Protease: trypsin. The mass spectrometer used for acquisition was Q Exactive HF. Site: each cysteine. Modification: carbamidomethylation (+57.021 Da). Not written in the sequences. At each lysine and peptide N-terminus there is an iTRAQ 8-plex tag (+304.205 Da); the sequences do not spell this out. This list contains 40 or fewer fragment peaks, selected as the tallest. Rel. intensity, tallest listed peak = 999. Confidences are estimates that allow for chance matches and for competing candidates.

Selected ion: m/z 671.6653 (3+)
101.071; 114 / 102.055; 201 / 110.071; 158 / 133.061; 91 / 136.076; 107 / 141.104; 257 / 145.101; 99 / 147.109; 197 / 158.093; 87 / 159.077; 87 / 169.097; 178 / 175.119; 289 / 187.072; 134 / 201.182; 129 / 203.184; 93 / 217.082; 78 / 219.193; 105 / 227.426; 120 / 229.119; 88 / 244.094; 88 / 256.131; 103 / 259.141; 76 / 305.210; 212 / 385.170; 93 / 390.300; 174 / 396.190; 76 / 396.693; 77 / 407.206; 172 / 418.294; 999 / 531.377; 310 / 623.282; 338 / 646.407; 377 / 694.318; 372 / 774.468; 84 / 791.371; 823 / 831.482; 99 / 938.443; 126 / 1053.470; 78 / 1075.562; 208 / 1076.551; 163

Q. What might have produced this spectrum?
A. ILDQGEDFPASEMTR
ID confidence: 0.99
Competing matches: none

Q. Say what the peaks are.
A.
175.119 → y1
407.206 → y3
623.282 → y5
694.318 → y6
791.371 → y7
396.190 → y7²⁺
938.443 → y8
1053.470 → y9
418.294 → b1
531.377 → b2
646.407 → b3
774.468 → b4
831.482 → b5
1075.562 → b7
158.093 → y1-NH3
259.141 → y2-NH3
390.300 → a1
159.077 → internal-AS
169.097 → internal-PA
187.072 → internal-GE
217.082 → internal-SE
229.119 → internal-LD
244.094 → internal-DQ
256.131 → internal-PAS
385.170 → internal-PASE
101.071 → immonium Q
102.055 → immonium E
396.693 → y7²⁺ M+1